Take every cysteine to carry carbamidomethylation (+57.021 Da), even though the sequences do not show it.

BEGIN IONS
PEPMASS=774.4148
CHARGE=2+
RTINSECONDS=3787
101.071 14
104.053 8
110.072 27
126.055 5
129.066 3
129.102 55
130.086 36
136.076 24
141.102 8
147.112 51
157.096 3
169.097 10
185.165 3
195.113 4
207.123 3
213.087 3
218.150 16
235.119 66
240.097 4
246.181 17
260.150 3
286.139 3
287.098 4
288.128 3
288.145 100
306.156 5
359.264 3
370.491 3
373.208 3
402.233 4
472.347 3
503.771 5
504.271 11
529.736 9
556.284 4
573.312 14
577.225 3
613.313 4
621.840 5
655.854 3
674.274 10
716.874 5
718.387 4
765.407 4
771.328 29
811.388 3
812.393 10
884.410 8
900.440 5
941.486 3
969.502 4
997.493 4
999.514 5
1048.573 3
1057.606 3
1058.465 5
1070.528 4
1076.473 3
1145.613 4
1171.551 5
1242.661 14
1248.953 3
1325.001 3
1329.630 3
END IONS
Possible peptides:
1) HPAPPPSNYDILVK (confidence 0.99)
PTMs: none
Theoretical neutral mass: 1546.8144 Da
Precursor error: +0.4 ppm
Explained intensity: 71%
Bonds covered: 8 of 13
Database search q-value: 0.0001
Source protein: Exosome complex exonuclease RRP44 (Dis3, Q9CSH3)
Position in protein: 691-704
Precursor neutral mass: 1546.815 Da
Fragment matches:
y1: 147.112
y2: 246.181
y3: 359.264
y4: 472.347
y9: 1048.573
y10: 1145.613
y10^2: 573.312
y11: 1242.661
y11^2: 621.840
b2: 235.119
b3: 306.156
b10: 1076.473
y1-H2O: 129.102
y1-NH3: 130.086
b3-H2O: 288.145
b10-H2O: 1058.465
b10-H2O^2: 529.736
b11-H2O: 1171.551
a2: 207.123
parent-H2O^2: 765.407
int PA-CO: 141.102
int PA: 169.097
int PP: 195.113
int PSNYD: 577.225
int PPSNYD: 674.274
immonium H: 110.072
immonium Y: 136.076

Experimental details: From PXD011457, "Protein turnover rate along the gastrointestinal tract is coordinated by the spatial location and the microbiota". The sample was prepared from Mus musculus. Conditions of this sample: fraction: SAX fraction pH 11. The peptides come from proteins digested with trypsin. Ions fragmented via HCD.